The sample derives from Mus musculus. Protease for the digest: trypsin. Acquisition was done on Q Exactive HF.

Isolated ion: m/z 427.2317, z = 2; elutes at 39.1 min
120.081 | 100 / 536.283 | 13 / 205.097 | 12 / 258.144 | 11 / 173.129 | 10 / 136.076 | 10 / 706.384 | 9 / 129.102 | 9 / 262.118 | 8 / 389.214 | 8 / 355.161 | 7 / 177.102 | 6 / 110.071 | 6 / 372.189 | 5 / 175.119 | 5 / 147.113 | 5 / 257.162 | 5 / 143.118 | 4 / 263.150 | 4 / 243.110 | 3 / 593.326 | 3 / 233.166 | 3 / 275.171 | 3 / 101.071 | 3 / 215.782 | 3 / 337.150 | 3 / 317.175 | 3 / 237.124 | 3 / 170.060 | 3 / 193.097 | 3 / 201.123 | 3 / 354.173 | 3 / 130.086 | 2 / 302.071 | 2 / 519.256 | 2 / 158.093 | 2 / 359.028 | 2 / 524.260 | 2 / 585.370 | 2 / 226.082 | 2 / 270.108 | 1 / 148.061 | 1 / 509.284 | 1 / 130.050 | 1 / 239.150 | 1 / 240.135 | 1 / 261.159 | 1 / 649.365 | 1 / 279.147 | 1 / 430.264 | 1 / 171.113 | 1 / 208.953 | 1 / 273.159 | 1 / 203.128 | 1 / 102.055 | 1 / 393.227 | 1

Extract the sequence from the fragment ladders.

The precursor's neutral mass is 852.449 Da, given m/z 427.2317 and charge 2+.

y series, C-terminal end first, starting from the mass of water plus a proton (19.018):
y1 147.113: +128.095 = K
y2 275.171: +128.058 = Q
y3 389.214: +114.043 = N
y4 536.283: +147.069 = F
y5 649.365: +113.082 = L/I
y6 706.384: +57.019 = G
Intact peptide (MH+) less the final y ion: 147.07 = F

FGIFNQK matches; calculated mass 852.449 Da. Note that the steps do not separate L from I.

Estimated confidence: 0.99
Peak assignments: 147.113 y1, 275.171 y2, 389.214 y3, 536.283 y4, 649.365 y5, 706.384 y6, 205.097 b2, 129.102 y1-H2O, 130.086 y1-NH3, 257.162 y2-H2O, 258.144 y2-NH3, 372.189 y3-NH3, 519.256 y4-NH3, 177.102 a2, 143.118 GI-CO internal, 171.113 GI internal, 233.166 IF-CO internal, 243.110 NQ internal, 261.159 IF internal, 262.118 FN internal, 101.071 Q immonium, 120.081 F immonium